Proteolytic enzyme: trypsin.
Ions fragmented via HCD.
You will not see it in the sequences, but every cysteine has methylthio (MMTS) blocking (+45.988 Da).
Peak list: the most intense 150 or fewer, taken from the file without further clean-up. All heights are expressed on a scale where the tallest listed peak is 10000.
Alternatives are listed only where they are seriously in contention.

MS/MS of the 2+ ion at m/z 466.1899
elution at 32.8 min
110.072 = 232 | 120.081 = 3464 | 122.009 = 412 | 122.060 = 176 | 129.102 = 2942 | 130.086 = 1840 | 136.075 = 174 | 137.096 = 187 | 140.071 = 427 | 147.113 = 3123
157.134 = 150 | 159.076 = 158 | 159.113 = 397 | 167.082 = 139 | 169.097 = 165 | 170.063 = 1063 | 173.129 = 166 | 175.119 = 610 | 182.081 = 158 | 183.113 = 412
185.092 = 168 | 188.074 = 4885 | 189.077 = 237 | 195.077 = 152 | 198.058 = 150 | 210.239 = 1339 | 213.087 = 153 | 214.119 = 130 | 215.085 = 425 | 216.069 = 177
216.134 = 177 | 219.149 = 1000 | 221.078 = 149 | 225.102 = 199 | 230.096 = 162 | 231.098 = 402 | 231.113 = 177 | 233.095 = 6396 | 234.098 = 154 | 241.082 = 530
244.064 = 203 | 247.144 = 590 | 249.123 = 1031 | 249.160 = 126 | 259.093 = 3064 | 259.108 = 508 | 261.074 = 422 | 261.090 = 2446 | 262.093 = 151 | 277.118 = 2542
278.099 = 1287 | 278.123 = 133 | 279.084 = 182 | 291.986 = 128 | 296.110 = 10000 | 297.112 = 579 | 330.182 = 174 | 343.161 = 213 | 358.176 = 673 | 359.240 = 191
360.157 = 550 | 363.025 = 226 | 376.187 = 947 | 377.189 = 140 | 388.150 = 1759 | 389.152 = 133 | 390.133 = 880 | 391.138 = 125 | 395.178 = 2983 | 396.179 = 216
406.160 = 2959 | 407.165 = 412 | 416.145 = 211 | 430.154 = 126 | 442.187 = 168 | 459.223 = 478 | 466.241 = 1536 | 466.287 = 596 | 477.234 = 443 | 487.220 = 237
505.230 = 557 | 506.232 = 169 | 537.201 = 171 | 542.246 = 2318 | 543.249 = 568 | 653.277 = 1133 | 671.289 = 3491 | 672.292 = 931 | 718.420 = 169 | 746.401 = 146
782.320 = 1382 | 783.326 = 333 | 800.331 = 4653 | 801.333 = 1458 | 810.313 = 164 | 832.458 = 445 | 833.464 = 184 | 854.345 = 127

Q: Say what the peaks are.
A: 147.113: y_1+ +K | 296.110: y_2+ +C | 395.178: y_3+ +V | 542.246: y_4+ +F | 671.289: y_5+ +E | 800.331: y_6+ +E | 261.090: b_2+ +ME | 390.133: b_3+ +E | 537.201: b_4+ +F | 129.102: y_1-H2O+ | 130.086: y_1-NH3+ | 278.099: y_2-H2O+ | 279.084: y_2-NH3+ | 653.277: y_5-H2O+ | 782.320: y_6-H2O+ | 233.095: a_2+ | 219.149: int FV-CO | 231.098: int EE-CO | 241.082: int EE-H2O | 247.144: int FV | 249.123: int EF-CO | 259.093: int EE | 259.108: int EF-H2O | 277.118: int EF | 358.176: int EFV-H2O | 376.187: int EFV | 388.150: int EEF-H2O | 406.160: int EEF | 505.230: int EEFV | 120.081: imm. F | 234.098: a_2+ isotope | 262.093: b_2+ isotope | 278.123: int EF isotope | 297.112: y_2+ isotope | 377.189: int EFV isotope | 389.152: int EEF-H2O isotope | 391.138: b_3+ isotope | 396.179: y_3+ isotope | 407.165: int EEF isotope | 506.232: int EEFV isotope | 543.249: y_4+ isotope | 672.292: y_5+ isotope | 783.326: y_6-H2O+ isotope | 801.333: y_6+ isotope

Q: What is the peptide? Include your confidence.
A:
  MEEFVCK | 99%